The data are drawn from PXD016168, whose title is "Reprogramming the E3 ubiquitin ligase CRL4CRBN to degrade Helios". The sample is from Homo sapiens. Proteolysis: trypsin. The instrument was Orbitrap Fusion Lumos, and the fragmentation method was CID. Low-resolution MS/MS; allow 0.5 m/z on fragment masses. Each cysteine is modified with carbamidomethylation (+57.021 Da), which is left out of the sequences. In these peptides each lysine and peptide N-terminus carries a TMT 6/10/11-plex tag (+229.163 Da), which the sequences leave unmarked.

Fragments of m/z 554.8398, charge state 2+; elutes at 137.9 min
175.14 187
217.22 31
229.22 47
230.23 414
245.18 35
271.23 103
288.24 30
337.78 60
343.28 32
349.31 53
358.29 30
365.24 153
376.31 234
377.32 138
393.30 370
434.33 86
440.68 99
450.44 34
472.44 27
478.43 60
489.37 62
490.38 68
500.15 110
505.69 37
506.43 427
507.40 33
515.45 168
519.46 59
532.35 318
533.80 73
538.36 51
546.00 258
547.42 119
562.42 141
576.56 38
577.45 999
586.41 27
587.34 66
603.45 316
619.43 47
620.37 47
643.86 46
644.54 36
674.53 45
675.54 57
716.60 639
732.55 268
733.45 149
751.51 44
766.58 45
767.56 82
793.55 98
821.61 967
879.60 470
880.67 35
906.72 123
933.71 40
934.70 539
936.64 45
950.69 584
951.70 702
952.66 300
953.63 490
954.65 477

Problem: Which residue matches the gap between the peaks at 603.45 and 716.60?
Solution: For a gap of 113.15, the match is leucine or isoleucine (L/I), with residue mass 113.08.

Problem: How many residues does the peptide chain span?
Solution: A total of 7 residues.

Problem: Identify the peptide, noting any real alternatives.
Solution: YLAPFLR
Probability: 0.98
Next best: none found

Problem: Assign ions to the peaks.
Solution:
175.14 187 y1
217.22 31 unknown
229.22 47 unknown
230.23 414 unknown
245.18 35 unknown
271.23 103 y2-NH3
288.24 30 y2
337.78 60 unknown
343.28 32 unknown
349.31 53 unknown
358.29 30 unknown
365.24 153 a1
376.31 234 unknown
377.32 138 unknown
393.30 370 b1
434.33 86 unknown
440.68 99 unknown
450.44 34 unknown
472.44 27 unknown
478.43 60 a2
489.37 62 unknown
490.38 68 unknown
500.15 110 unknown
505.69 37 unknown
506.43 427 b2
507.40 33 b2 13C
515.45 168 y4-NH3
519.46 59 unknown
532.35 318 y4
533.80 73 unknown
538.36 51 unknown
546.00 258 precursor-H2O^2+
547.42 119 unknown
562.42 141 unknown
576.56 38 unknown
577.45 999 b3
586.41 27 y5-NH3
587.34 66 unknown
603.45 316 y5
619.43 47 unknown
620.37 47 unknown
643.86 46 unknown
644.54 36 unknown
674.53 45 b4
675.54 57 unknown
716.60 639 y6
732.55 268 unknown
733.45 149 unknown
751.51 44 unknown
766.58 45 unknown
767.56 82 unknown
793.55 98 a5
821.61 967 b5
879.60 470 unknown
880.67 35 unknown
906.72 123 a6
933.71 40 unknown
934.70 539 b6
936.64 45 unknown
950.69 584 unknown
951.70 702 unknown
952.66 300 unknown
953.63 490 unknown
954.65 477 unknown

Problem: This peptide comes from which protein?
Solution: CCR4-NOT transcription complex subunit 1 (CNOT1, A5YKK6), residues 2074 to 2080.

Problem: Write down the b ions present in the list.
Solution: b1, b2, b3, b4, b5 and b6.

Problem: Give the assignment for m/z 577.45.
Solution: The identity of the m/z 577.45 peak is b3: the first 3 residues (YLA), charge 1+.